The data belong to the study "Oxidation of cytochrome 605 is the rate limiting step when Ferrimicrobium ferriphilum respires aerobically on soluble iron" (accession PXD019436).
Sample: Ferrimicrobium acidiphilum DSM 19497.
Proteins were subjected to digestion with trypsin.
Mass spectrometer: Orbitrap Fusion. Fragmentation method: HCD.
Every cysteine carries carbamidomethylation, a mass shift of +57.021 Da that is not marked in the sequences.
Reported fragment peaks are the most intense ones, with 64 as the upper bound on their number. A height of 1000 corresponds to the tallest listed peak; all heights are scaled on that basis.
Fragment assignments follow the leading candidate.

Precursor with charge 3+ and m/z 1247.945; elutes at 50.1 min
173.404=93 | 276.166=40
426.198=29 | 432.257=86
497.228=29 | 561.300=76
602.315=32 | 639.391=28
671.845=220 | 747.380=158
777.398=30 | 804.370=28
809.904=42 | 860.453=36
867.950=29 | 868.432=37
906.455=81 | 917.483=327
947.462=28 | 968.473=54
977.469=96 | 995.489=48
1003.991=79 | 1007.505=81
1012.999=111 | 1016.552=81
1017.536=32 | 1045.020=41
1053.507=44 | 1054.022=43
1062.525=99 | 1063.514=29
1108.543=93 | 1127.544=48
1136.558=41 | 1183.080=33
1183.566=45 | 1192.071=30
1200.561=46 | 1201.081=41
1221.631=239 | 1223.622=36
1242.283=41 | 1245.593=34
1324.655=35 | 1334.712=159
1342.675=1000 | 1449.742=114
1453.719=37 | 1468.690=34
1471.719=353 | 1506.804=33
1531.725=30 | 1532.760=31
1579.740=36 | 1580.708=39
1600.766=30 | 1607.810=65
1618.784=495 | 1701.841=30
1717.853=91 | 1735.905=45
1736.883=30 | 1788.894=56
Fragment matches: 276.166 [y2 +TR], 432.257 [y4 +GV], 561.300 [y5 +E], 747.380 [y6 +W], 860.453 [y7 +L], 917.483 [y8 +G], 1016.552 [y9 +V], 1342.675 [y12 +PND], 671.845 [y12^2], 1471.719 [y13 +E], 1618.784 [y14 +F], 809.904 [y14^2], 1717.853 [y15 +V], 1788.894 [y16 +A], 1003.991 [y17^2 +W[Dioxidation]], 1532.760 [y27^2], 777.398 [b6], 906.455 [b7 +E], 1007.505 [b8 +T], 1108.543 [b9 +T], 1221.631 [b10 +I], 1334.712 [b11 +L], 1449.742 [b12 +D], 1607.810 [b14 +GT], 868.432 [b15^2 +Q], 977.469 [b16^2 +W[Dioxidation]], 1012.999 [b17^2 +A], 1062.525 [b18^2 +V], 1324.655 [y12-H2O], 1453.719 [y13-H2O], 1600.766 [y14-H2O], 602.315 [b10-H2O^2], 968.473 [b16-H2O^2], 1053.507 [b18-H2O^2], 1054.022 [b18-NH3^2], 1127.544 [b19-NH3^2], 1192.071 [b20-NH3^2], 1242.283 [p-NH3^3], 426.198 [int PNDV]
Possible sequences:
  RLFNM[Oxidation]VETTILDGTQW[Dioxidation]AVFEPNDVGLWEGVTR (0.90)
Backbone bonds with an ion: 22 of 31
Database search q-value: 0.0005
Observed mass: 3740.813 Da
Order not shown by the fragments: R1-M5, G13-T14, P21-D23, G29-V30, T31-R32